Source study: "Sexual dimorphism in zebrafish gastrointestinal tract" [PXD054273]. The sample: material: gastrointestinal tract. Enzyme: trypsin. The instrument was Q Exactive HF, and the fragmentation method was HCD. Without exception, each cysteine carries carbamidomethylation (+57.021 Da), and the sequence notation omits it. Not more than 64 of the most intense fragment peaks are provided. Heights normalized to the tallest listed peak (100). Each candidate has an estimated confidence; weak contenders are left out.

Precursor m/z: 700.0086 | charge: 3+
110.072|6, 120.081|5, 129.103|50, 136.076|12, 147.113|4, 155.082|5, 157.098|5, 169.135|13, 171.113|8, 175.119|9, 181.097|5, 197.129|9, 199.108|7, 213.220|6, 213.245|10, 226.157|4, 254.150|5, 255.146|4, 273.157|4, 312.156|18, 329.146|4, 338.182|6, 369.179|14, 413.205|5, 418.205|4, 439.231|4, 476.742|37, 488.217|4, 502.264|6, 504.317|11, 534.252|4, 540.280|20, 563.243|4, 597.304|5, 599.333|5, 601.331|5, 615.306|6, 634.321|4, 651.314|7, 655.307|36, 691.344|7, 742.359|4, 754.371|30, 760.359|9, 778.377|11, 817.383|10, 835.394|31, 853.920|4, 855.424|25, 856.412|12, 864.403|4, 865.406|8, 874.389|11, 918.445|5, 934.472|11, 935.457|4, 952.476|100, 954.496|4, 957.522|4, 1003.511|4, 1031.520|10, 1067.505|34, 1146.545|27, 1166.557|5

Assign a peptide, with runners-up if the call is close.
GSKPSGTYGPVDPTVDTTYR
Estimated confidence: 0.99

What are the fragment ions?
mz,ion
952.476,y8
476.742,y8^2
655.307,y5
1067.505,y9
835.394,b9
754.371,y6
1146.545,b12
855.424,y7
540.280,y4
312.156,internal PVD
369.179,y6-NH3^2
169.135,internal PV-CO
136.076,imm. Y
778.377,b8
934.472,y8-H2O
817.383,b9-H2O
1031.520,b11
760.359,b8-H2O
175.119,y1
197.129,internal PV
171.113,internal PT-CO
199.108,internal PT
338.182,y2
615.306,b7
155.082,internal GP
597.304,b7-H2O
254.150,internal GPV
413.205,internal VDPT
181.097,internal PT-H2O
534.252,y9^2
255.146,b3-H2O
439.231,y3
226.157,internal KP
935.457,y8-NH3
742.359,y13^2
273.157,b3
418.205,b9^2

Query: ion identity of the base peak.
The peak at m/z 952.476 comes from y8, that is, the last 8 residues (PTVDTTYR), charge 1+.